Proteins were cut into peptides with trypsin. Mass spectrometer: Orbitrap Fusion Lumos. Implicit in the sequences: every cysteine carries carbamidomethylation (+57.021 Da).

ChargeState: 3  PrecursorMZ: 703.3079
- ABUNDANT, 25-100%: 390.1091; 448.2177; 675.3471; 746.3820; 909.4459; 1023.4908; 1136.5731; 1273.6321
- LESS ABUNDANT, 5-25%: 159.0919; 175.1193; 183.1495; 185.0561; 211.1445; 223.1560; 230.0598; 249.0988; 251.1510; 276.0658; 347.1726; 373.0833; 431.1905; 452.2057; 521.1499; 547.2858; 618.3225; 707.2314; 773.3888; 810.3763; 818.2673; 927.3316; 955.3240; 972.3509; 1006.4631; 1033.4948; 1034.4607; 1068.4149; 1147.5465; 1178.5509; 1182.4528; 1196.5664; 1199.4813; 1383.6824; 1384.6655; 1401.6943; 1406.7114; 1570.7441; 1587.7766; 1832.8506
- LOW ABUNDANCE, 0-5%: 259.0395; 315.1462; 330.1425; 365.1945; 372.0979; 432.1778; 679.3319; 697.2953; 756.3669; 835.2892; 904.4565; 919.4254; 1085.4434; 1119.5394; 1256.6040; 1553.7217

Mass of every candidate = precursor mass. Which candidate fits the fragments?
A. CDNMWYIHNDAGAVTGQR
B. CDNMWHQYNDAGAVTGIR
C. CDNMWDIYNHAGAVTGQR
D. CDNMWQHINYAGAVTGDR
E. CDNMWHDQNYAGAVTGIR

D = CDNMWQHINYAGAVTGDR. For the b and y ions, the match counts are 8 for A, 10 for B, 8 for C, 22 for D and 8 for E.

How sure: 0.99
Peaks accounted for:
ion	m/z
y1	175.1193
y3	347.1726
y4	448.2177
y5	547.2858
y6	618.3225
y7	675.3471
y8	746.3820
y9	909.4459
y10	1023.4908
y11	1136.5731
y12	1273.6321
y13	1401.6943
y14	1587.7766
y16	1832.8506
b2	276.0658
b3	390.1091
b4	521.1499
b5	707.2314
b6	835.2892
b7	972.3509
b8	1085.4434
b9	1199.4813
y3-NH3	330.1425
y4-NH3	431.1905
y10-NH3	1006.4631
y11-NH3	1119.5394
y12-NH3	1256.6040
y13-H2O	1383.6824
y13-NH3	1384.6655
y14-NH3	1570.7441
b3-H2O	372.0979
b3-NH3	373.0833
b6-NH3	818.2673
b7-NH3	955.3240
b8-NH3	1068.4149
b9-NH3	1182.4528
HI-CO internal	223.1560
HI internal	251.1510
WQ internal	315.1462
HIN internal	365.1945
WQH internal	452.2057
Imm-W	159.0919